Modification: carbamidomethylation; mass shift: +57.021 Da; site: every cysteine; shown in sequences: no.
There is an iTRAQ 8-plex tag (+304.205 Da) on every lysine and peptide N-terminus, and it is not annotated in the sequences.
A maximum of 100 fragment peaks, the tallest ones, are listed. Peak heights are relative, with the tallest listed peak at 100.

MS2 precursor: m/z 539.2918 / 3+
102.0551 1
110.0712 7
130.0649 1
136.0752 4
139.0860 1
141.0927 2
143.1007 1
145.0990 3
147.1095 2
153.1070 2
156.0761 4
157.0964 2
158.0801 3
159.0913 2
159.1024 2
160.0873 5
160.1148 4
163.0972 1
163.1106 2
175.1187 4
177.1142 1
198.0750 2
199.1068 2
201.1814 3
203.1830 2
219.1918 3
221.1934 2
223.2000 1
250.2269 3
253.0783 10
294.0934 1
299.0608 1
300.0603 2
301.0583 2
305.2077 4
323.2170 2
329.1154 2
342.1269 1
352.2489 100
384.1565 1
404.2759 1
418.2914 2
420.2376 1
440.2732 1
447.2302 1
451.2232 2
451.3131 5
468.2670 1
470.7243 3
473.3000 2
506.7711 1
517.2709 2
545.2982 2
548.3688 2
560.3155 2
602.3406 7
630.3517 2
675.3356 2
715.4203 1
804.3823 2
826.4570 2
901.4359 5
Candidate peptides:
1) PAELPEDLQGSR [0.90]
Modifications: only the fixed ones
Theoretical neutral mass: 1614.8520 Da
Backbone bonds with an ion: 9 of 11
Protein: Putative proline-rich extensin-like protein EPR1 (C7M84_020490, A0A3R7LX94)
Taxon: Penaeus vannamei
Measured neutral mass: 1614.854 Da
Matched peaks:
175.1187	y1
160.0873	y3++
447.2302	y4
560.3155	y5
675.3356	y6
804.3823	y7
901.4359	y8
451.2232	y8++
473.3000	b2
602.3406	b3
715.4203	b4
102.0551	imm E

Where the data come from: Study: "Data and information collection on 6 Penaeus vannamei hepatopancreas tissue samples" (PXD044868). Species sampled: Penaeus vannamei. Experimental condition: material: hepatopancreas; treatment: white spot syndrome virus infection; time: 12 h post infection. Digestion protease: trypsin. Spectrometer: Q Exactive HF.